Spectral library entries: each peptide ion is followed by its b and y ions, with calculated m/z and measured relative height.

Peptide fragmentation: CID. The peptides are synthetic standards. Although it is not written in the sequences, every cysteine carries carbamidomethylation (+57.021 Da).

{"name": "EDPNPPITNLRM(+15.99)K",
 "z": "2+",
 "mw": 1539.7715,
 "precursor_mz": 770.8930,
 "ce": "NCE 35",
 "ms2": [
  {"Mz": 543.310, "relInt": 12, "assignment": "y9²⁺"},
  {"Mz": 648.858, "relInt": 100, "assignment": "y11²⁺"},
  {"Mz": 650.278, "relInt": 13, "assignment": "b6"},
  {"Mz": 706.372, "relInt": 3, "assignment": "y12²⁺"},
  {"Mz": 763.362, "relInt": 8, "assignment": "b7"},
  {"Mz": 778.424, "relInt": 1, "assignment": "y6"},
  {"Mz": 988.561, "relInt": 2, "assignment": "y8"},
  {"Mz": 1085.614, "relInt": 7, "assignment": "y9"}
]}

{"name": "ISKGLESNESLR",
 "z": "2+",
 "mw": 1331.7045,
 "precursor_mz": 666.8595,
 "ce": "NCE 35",
 "ms2": [
  {"Mz": 288.203, "relInt": 2, "assignment": "y2"},
  {"Mz": 329.218, "relInt": 4, "assignment": "b3"},
  {"Mz": 375.235, "relInt": 8, "assignment": "y3"},
  {"Mz": 386.240, "relInt": 5, "assignment": "b4"},
  {"Mz": 499.324, "relInt": 11, "assignment": "b5"},
  {"Mz": 504.278, "relInt": 3, "assignment": "y4"},
  {"Mz": 566.801, "relInt": 98, "assignment": "y10²⁺"},
  {"Mz": 610.318, "relInt": 66, "assignment": "y11²⁺"},
  {"Mz": 618.321, "relInt": 10, "assignment": "y5"},
  {"Mz": 628.366, "relInt": 16, "assignment": "b6"},
  {"Mz": 705.353, "relInt": 32, "assignment": "y6"},
  {"Mz": 715.398, "relInt": 3, "assignment": "b7"},
  {"Mz": 829.441, "relInt": 2, "assignment": "b8"},
  {"Mz": 834.395, "relInt": 45, "assignment": "y7"},
  {"Mz": 947.479, "relInt": 19, "assignment": "y8"},
  {"Mz": 958.484, "relInt": 6, "assignment": "b9"},
  {"Mz": 1004.501, "relInt": 100, "assignment": "y9"},
  {"Mz": 1132.596, "relInt": 5, "assignment": "y10"},
  {"Mz": 1158.600, "relInt": 4, "assignment": "b11"},
  {"Mz": 1219.628, "relInt": 1, "assignment": "y11"}
]}

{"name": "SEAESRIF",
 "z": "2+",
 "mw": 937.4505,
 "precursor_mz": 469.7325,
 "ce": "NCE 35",
 "ms2": [
  {"Mz": 166.086, "relInt": 16, "assignment": "y1"},
  {"Mz": 217.082, "relInt": 53, "assignment": "b2"},
  {"Mz": 279.170, "relInt": 9, "assignment": "y2"},
  {"Mz": 288.119, "relInt": 15, "assignment": "b3"},
  {"Mz": 330.651, "relInt": 3, "assignment": "b6²⁺"},
  {"Mz": 361.695, "relInt": 6, "assignment": "y6²⁺"},
  {"Mz": 387.193, "relInt": 12, "assignment": "b7²⁺"},
  {"Mz": 417.162, "relInt": 14, "assignment": "b4"},
  {"Mz": 426.217, "relInt": 2, "assignment": "y7²⁺"},
  {"Mz": 435.271, "relInt": 6, "assignment": "y3"},
  {"Mz": 504.194, "relInt": 2, "assignment": "b5"},
  {"Mz": 522.303, "relInt": 31, "assignment": "y4"},
  {"Mz": 651.346, "relInt": 28, "assignment": "y5"},
  {"Mz": 660.295, "relInt": 16, "assignment": "b6"},
  {"Mz": 722.383, "relInt": 100, "assignment": "y6"},
  {"Mz": 773.379, "relInt": 44, "assignment": "b7"}
]}

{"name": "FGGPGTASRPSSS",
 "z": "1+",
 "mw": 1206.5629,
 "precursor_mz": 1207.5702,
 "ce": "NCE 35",
 "ms2": [
  {"Mz": 359.171, "relInt": 1, "assignment": "b4"},
  {"Mz": 377.167, "relInt": 2, "assignment": "y4"},
  {"Mz": 416.193, "relInt": 1, "assignment": "b5"},
  {"Mz": 517.241, "relInt": 3, "assignment": "b6"},
  {"Mz": 588.278, "relInt": 3, "assignment": "b7"},
  {"Mz": 620.300, "relInt": 6, "assignment": "y6"},
  {"Mz": 691.337, "relInt": 3, "assignment": "y7"},
  {"Mz": 792.385, "relInt": 2, "assignment": "y8"},
  {"Mz": 831.411, "relInt": 100, "assignment": "b9"},
  {"Mz": 849.406, "relInt": 2, "assignment": "y9"},
  {"Mz": 928.464, "relInt": 4, "assignment": "b10"},
  {"Mz": 946.459, "relInt": 17, "assignment": "y10"},
  {"Mz": 1003.480, "relInt": 40, "assignment": "y11"},
  {"Mz": 1015.496, "relInt": 5, "assignment": "b11"},
  {"Mz": 1060.502, "relInt": 8, "assignment": "y12"},
  {"Mz": 1102.528, "relInt": 43, "assignment": "b12"}
]}

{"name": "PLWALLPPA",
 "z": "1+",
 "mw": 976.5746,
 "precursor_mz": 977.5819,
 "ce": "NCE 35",
 "ms2": [
  {"Mz": 397.245, "relInt": 2, "assignment": "y4"},
  {"Mz": 468.261, "relInt": 6, "assignment": "b4"},
  {"Mz": 581.366, "relInt": 23, "assignment": "y6"},
  {"Mz": 694.429, "relInt": 100, "assignment": "b6"},
  {"Mz": 791.481, "relInt": 4, "assignment": "b7"}
]}

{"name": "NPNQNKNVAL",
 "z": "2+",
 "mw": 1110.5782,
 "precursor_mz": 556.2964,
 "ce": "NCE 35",
 "ms2": [
  {"Mz": 203.139, "relInt": 16, "assignment": "y2"},
  {"Mz": 212.103, "relInt": 4, "assignment": "b2"},
  {"Mz": 302.207, "relInt": 1, "assignment": "y3"},
  {"Mz": 405.696, "relInt": 6, "assignment": "b7²⁺"},
  {"Mz": 450.749, "relInt": 12, "assignment": "y8²⁺"},
  {"Mz": 454.204, "relInt": 8, "assignment": "b4"},
  {"Mz": 455.230, "relInt": 37, "assignment": "b8²⁺"},
  {"Mz": 490.749, "relInt": 100, "assignment": "b9²⁺"},
  {"Mz": 499.275, "relInt": 31, "assignment": "y9²⁺"},
  {"Mz": 544.345, "relInt": 4, "assignment": "y5"},
  {"Mz": 568.247, "relInt": 4, "assignment": "b5"},
  {"Mz": 658.388, "relInt": 6, "assignment": "y6"},
  {"Mz": 696.342, "relInt": 7, "assignment": "b6"},
  {"Mz": 786.447, "relInt": 6, "assignment": "y7"},
  {"Mz": 810.385, "relInt": 5, "assignment": "b7"},
  {"Mz": 900.490, "relInt": 4, "assignment": "y8"},
  {"Mz": 909.454, "relInt": 29, "assignment": "b8"},
  {"Mz": 980.491, "relInt": 6, "assignment": "b9"}
]}

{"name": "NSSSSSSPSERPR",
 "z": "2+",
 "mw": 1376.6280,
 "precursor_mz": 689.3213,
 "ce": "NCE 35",
 "ms2": [
  {"Mz": 202.082, "relInt": 8, "assignment": "b2"},
  {"Mz": 272.172, "relInt": 83, "assignment": "y2"},
  {"Mz": 371.204, "relInt": 25, "assignment": "y6²⁺"},
  {"Mz": 414.720, "relInt": 25, "assignment": "y7²⁺"},
  {"Mz": 428.273, "relInt": 83, "assignment": "y3"},
  {"Mz": 458.236, "relInt": 8, "assignment": "y8²⁺"},
  {"Mz": 501.752, "relInt": 42, "assignment": "y9²⁺"},
  {"Mz": 545.268, "relInt": 8, "assignment": "y10²⁺"},
  {"Mz": 553.739, "relInt": 17, "assignment": "b11²⁺"},
  {"Mz": 557.315, "relInt": 8, "assignment": "y4"},
  {"Mz": 588.784, "relInt": 50, "assignment": "y11²⁺"},
  {"Mz": 602.265, "relInt": 42, "assignment": "b12²⁺"},
  {"Mz": 632.300, "relInt": 83, "assignment": "y12²⁺"},
  {"Mz": 644.347, "relInt": 42, "assignment": "y5"},
  {"Mz": 734.295, "relInt": 17, "assignment": "b8"},
  {"Mz": 741.400, "relInt": 67, "assignment": "y6"},
  {"Mz": 828.432, "relInt": 33, "assignment": "y7"},
  {"Mz": 915.464, "relInt": 58, "assignment": "y8"},
  {"Mz": 950.370, "relInt": 25, "assignment": "b10"},
  {"Mz": 1002.496, "relInt": 25, "assignment": "y9"},
  {"Mz": 1089.528, "relInt": 8, "assignment": "y10"},
  {"Mz": 1106.471, "relInt": 100, "assignment": "b11"},
  {"Mz": 1176.560, "relInt": 17, "assignment": "y11"},
  {"Mz": 1203.524, "relInt": 25, "assignment": "b12"}
]}

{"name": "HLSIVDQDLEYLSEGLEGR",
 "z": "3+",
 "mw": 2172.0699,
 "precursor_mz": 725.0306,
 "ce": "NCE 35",
 "ms2": [
  {"Mz": 232.140, "relInt": 18, "assignment": "y2"},
  {"Mz": 361.183, "relInt": 35, "assignment": "y3"},
  {"Mz": 430.727, "relInt": 3, "assignment": "y8²⁺"},
  {"Mz": 451.266, "relInt": 2, "assignment": "b4"},
  {"Mz": 454.727, "relInt": 3, "assignment": "b8²⁺"},
  {"Mz": 474.267, "relInt": 22, "assignment": "y4"},
  {"Mz": 511.269, "relInt": 7, "assignment": "b9²⁺"},
  {"Mz": 512.259, "relInt": 10, "assignment": "y9²⁺"},
  {"Mz": 531.289, "relInt": 92, "assignment": "y5"},
  {"Mz": 550.335, "relInt": 7, "assignment": "b5"},
  {"Mz": 575.791, "relInt": 16, "assignment": "b10²⁺"},
  {"Mz": 576.780, "relInt": 6, "assignment": "y10²⁺"},
  {"Mz": 633.322, "relInt": 2, "assignment": "y11²⁺"},
  {"Mz": 657.322, "relInt": 74, "assignment": "b11²⁺"},
  {"Mz": 660.331, "relInt": 41, "assignment": "y6"},
  {"Mz": 665.362, "relInt": 4, "assignment": "b6"},
  {"Mz": 690.836, "relInt": 6, "assignment": "y12²⁺"},
  {"Mz": 713.864, "relInt": 92, "assignment": "b12²⁺"},
  {"Mz": 747.363, "relInt": 89, "assignment": "y7"},
  {"Mz": 754.865, "relInt": 3, "assignment": "y13²⁺"},
  {"Mz": 757.380, "relInt": 30, "assignment": "b13²⁺"},
  {"Mz": 793.420, "relInt": 5, "assignment": "b7"},
  {"Mz": 821.902, "relInt": 19, "assignment": "b14²⁺"},
  {"Mz": 850.412, "relInt": 51, "assignment": "b15²⁺"},
  {"Mz": 860.447, "relInt": 17, "assignment": "y8"},
  {"Mz": 861.913, "relInt": 8, "assignment": "y15²⁺"},
  {"Mz": 906.954, "relInt": 82, "assignment": "b16²⁺"},
  {"Mz": 908.447, "relInt": 40, "assignment": "b8"},
  {"Mz": 971.476, "relInt": 100, "assignment": "b17²⁺"},
  {"Mz": 999.986, "relInt": 11, "assignment": "b18²⁺"},
  {"Mz": 1021.531, "relInt": 7, "assignment": "b9"},
  {"Mz": 1023.511, "relInt": 14, "assignment": "y9"},
  {"Mz": 1150.574, "relInt": 25, "assignment": "b10"},
  {"Mz": 1152.553, "relInt": 10, "assignment": "y10"},
  {"Mz": 1313.637, "relInt": 9, "assignment": "b11"},
  {"Mz": 1426.721, "relInt": 6, "assignment": "b12"}
]}

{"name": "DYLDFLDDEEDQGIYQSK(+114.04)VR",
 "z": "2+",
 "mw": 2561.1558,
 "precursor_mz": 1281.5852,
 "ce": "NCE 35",
 "ms2": [
  {"Mz": 392.182, "relInt": 1, "assignment": "b3"},
  {"Mz": 507.209, "relInt": 3, "assignment": "b4"},
  {"Mz": 516.325, "relInt": 7, "assignment": "y3"},
  {"Mz": 603.357, "relInt": 27, "assignment": "y4"},
  {"Mz": 654.277, "relInt": 10, "assignment": "b5"},
  {"Mz": 718.860, "relInt": 2, "assignment": "y11²⁺"},
  {"Mz": 731.416, "relInt": 28, "assignment": "y5"},
  {"Mz": 767.361, "relInt": 13, "assignment": "b6"},
  {"Mz": 783.381, "relInt": 1, "assignment": "y12²⁺"},
  {"Mz": 840.895, "relInt": 1, "assignment": "y13²⁺"},
  {"Mz": 882.388, "relInt": 7, "assignment": "b7"},
  {"Mz": 894.479, "relInt": 100, "assignment": "y6"},
  {"Mz": 898.408, "relInt": 3, "assignment": "y14²⁺"},
  {"Mz": 954.950, "relInt": 2, "assignment": "y15²⁺"},
  {"Mz": 997.415, "relInt": 6, "assignment": "b8"},
  {"Mz": 1007.563, "relInt": 12, "assignment": "y7"},
  {"Mz": 1028.484, "relInt": 8, "assignment": "y16²⁺"},
  {"Mz": 1064.585, "relInt": 55, "assignment": "y8"},
  {"Mz": 1085.998, "relInt": 4, "assignment": "y17²⁺"},
  {"Mz": 1126.458, "relInt": 8, "assignment": "b9"},
  {"Mz": 1142.540, "relInt": 3, "assignment": "y18²⁺"},
  {"Mz": 1144.995, "relInt": 1, "assignment": "b18²⁺"},
  {"Mz": 1192.643, "relInt": 45, "assignment": "y9"},
  {"Mz": 1194.529, "relInt": 4, "assignment": "b19²⁺"},
  {"Mz": 1224.072, "relInt": 19, "assignment": "y19²⁺"},
  {"Mz": 1255.500, "relInt": 7, "assignment": "b10"},
  {"Mz": 1307.670, "relInt": 30, "assignment": "y10"},
  {"Mz": 1370.527, "relInt": 8, "assignment": "b11"},
  {"Mz": 1436.713, "relInt": 21, "assignment": "y11"},
  {"Mz": 1498.586, "relInt": 6, "assignment": "b12"},
  {"Mz": 1555.607, "relInt": 7, "assignment": "b13"},
  {"Mz": 1565.755, "relInt": 20, "assignment": "y12"},
  {"Mz": 1668.691, "relInt": 10, "assignment": "b14"},
  {"Mz": 1680.782, "relInt": 25, "assignment": "y13"},
  {"Mz": 1795.809, "relInt": 26, "assignment": "y14"},
  {"Mz": 1831.755, "relInt": 4, "assignment": "b15"},
  {"Mz": 1908.893, "relInt": 9, "assignment": "y15"},
  {"Mz": 1959.813, "relInt": 3, "assignment": "b16"}
]}

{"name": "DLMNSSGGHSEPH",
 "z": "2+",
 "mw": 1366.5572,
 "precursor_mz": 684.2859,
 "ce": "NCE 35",
 "ms2": [
  {"Mz": 229.118, "relInt": 9, "assignment": "b2"},
  {"Mz": 253.130, "relInt": 38, "assignment": "y2"},
  {"Mz": 360.159, "relInt": 4, "assignment": "b3"},
  {"Mz": 382.172, "relInt": 4, "assignment": "y3"},
  {"Mz": 404.173, "relInt": 4, "assignment": "y8²⁺"},
  {"Mz": 447.689, "relInt": 6, "assignment": "y9²⁺"},
  {"Mz": 450.187, "relInt": 2, "assignment": "b9²⁺"},
  {"Mz": 469.204, "relInt": 21, "assignment": "y4"},
  {"Mz": 474.202, "relInt": 9, "assignment": "b4"},
  {"Mz": 493.703, "relInt": 2, "assignment": "b10²⁺"},
  {"Mz": 504.710, "relInt": 23, "assignment": "y10²⁺"},
  {"Mz": 558.225, "relInt": 21, "assignment": "b11²⁺"},
  {"Mz": 561.234, "relInt": 34, "assignment": "b5"},
  {"Mz": 570.230, "relInt": 83, "assignment": "y11²⁺"},
  {"Mz": 606.263, "relInt": 38, "assignment": "y5"},
  {"Mz": 626.772, "relInt": 100, "assignment": "y12²⁺"},
  {"Mz": 648.266, "relInt": 64, "assignment": "b6"},
  {"Mz": 663.284, "relInt": 66, "assignment": "y6"},
  {"Mz": 705.287, "relInt": 4, "assignment": "b7"},
  {"Mz": 720.306, "relInt": 30, "assignment": "y7"},
  {"Mz": 762.309, "relInt": 4, "assignment": "b8"},
  {"Mz": 807.338, "relInt": 38, "assignment": "y8"},
  {"Mz": 894.370, "relInt": 43, "assignment": "y9"},
  {"Mz": 899.368, "relInt": 21, "assignment": "b9"},
  {"Mz": 986.400, "relInt": 17, "assignment": "b10"},
  {"Mz": 1008.413, "relInt": 38, "assignment": "y10"},
  {"Mz": 1115.442, "relInt": 85, "assignment": "b11"},
  {"Mz": 1139.453, "relInt": 9, "assignment": "y11"},
  {"Mz": 1212.495, "relInt": 26, "assignment": "b12"}
]}

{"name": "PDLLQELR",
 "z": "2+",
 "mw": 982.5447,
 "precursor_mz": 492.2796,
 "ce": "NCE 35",
 "ms2": [
  {"Mz": 175.119, "relInt": 6, "assignment": "y1"},
  {"Mz": 213.087, "relInt": 50, "assignment": "b2"},
  {"Mz": 288.203, "relInt": 41, "assignment": "y2"},
  {"Mz": 326.171, "relInt": 53, "assignment": "b3"},
  {"Mz": 386.240, "relInt": 1, "assignment": "y6²⁺"},
  {"Mz": 417.246, "relInt": 32, "assignment": "y3"},
  {"Mz": 439.255, "relInt": 22, "assignment": "b4"},
  {"Mz": 545.304, "relInt": 100, "assignment": "y4"},
  {"Mz": 567.314, "relInt": 9, "assignment": "b5"},
  {"Mz": 658.388, "relInt": 74, "assignment": "y5"},
  {"Mz": 696.356, "relInt": 20, "assignment": "b6"},
  {"Mz": 771.472, "relInt": 73, "assignment": "y6"},
  {"Mz": 809.440, "relInt": 5, "assignment": "b7"},
  {"Mz": 886.499, "relInt": 32, "assignment": "y7"}
]}

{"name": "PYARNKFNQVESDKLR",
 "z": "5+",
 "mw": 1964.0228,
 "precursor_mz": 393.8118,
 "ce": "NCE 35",
 "ms2": [
  {"Mz": 175.119, "relInt": 18, "assignment": "y1"},
  {"Mz": 208.653, "relInt": 27, "assignment": "y3²⁺"},
  {"Mz": 261.123, "relInt": 9, "assignment": "b2"},
  {"Mz": 288.203, "relInt": 82, "assignment": "y2"},
  {"Mz": 309.682, "relInt": 64, "assignment": "y5²⁺"},
  {"Mz": 325.514, "relInt": 9, "assignment": "y8³⁺"},
  {"Mz": 331.175, "relInt": 14, "assignment": "b8³⁺"},
  {"Mz": 332.160, "relInt": 9, "assignment": "b3"},
  {"Mz": 363.528, "relInt": 9, "assignment": "y9³⁺"},
  {"Mz": 365.703, "relInt": 100, "assignment": "b6²⁺"},
  {"Mz": 374.203, "relInt": 41, "assignment": "y6²⁺"},
  {"Mz": 406.884, "relInt": 14, "assignment": "b10³⁺"},
  {"Mz": 412.551, "relInt": 5, "assignment": "y10³⁺"},
  {"Mz": 416.298, "relInt": 36, "assignment": "y3"},
  {"Mz": 423.738, "relInt": 45, "assignment": "y7²⁺"},
  {"Mz": 439.238, "relInt": 18, "assignment": "b7²⁺"},
  {"Mz": 449.898, "relInt": 27, "assignment": "b11³⁺"},
  {"Mz": 455.249, "relInt": 9, "assignment": "y11³⁺"},
  {"Mz": 478.909, "relInt": 41, "assignment": "b12³⁺"},
  {"Mz": 487.767, "relInt": 36, "assignment": "y8²⁺"},
  {"Mz": 488.262, "relInt": 27, "assignment": "b4"},
  {"Mz": 493.263, "relInt": 5, "assignment": "y12³⁺"},
  {"Mz": 496.259, "relInt": 32, "assignment": "b8²⁺"},
  {"Mz": 517.251, "relInt": 27, "assignment": "b13³⁺"},
  {"Mz": 531.325, "relInt": 9, "assignment": "y4"},
  {"Mz": 544.788, "relInt": 9, "assignment": "y9²⁺"},
  {"Mz": 545.297, "relInt": 9, "assignment": "y13³⁺"},
  {"Mz": 560.288, "relInt": 18, "assignment": "b9²⁺"},
  {"Mz": 568.976, "relInt": 5, "assignment": "y14³⁺"},
  {"Mz": 602.305, "relInt": 5, "assignment": "b5"},
  {"Mz": 609.823, "relInt": 18, "assignment": "b10²⁺"},
  {"Mz": 618.357, "relInt": 18, "assignment": "y5"},
  {"Mz": 674.344, "relInt": 9, "assignment": "b11²⁺"},
  {"Mz": 717.860, "relInt": 9, "assignment": "b12²⁺"},
  {"Mz": 747.400, "relInt": 5, "assignment": "y6"}
]}